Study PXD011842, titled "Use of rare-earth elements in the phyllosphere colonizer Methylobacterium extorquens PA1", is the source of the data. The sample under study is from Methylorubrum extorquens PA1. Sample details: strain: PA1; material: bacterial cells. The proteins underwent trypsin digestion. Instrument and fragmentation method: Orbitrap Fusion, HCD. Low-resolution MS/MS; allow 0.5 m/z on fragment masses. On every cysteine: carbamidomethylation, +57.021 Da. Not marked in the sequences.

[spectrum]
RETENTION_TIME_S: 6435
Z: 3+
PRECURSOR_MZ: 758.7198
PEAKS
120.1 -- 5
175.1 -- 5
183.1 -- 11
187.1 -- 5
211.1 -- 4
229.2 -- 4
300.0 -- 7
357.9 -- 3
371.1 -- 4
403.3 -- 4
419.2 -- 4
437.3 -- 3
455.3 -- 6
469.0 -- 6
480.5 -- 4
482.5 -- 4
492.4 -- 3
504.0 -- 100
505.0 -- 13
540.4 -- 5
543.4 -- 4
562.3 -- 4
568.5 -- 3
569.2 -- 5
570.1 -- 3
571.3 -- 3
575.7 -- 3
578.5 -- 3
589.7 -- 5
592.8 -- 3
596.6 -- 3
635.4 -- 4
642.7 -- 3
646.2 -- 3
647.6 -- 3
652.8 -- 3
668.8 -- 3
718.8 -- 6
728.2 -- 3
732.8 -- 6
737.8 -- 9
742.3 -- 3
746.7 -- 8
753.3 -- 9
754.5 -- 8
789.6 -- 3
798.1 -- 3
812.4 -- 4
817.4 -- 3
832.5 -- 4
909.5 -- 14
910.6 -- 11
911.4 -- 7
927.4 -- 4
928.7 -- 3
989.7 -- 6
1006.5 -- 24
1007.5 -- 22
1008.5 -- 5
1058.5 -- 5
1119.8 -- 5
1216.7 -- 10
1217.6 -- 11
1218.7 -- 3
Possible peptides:
1) GELFGAGNAQLPLPPMLMFDR 99%
Elemental formula: C103H160N26O28S2; Calculated monoisotopic mass: 2273.1337 Da; Precursor mass error: +1.7 ppm; From protein: 3-hydroxydecanoyl-[acyl-carrier-protein] dehydratase (fabA, A0A1S1P7Z1); Neutral mass: 2273.138 Da; Stretches of unproven order: G1-E2, F4-A9, Q10-L11, M16-M18, F19-D20
Peak identities: {"immonium F": 120.1, "y_1": 175.1, "b_2": 187.1, "b_3": 300.0, "y_3": 437.3, "y_8^2 or b_5": 504.0, "b_12^2": 578.5, "y_6": 812.4, "b_9": 817.4, "y_7": 909.5, "b_10-H2O": 927.4, "y_8": 1006.5, "b_11": 1058.5, "y_10": 1216.7}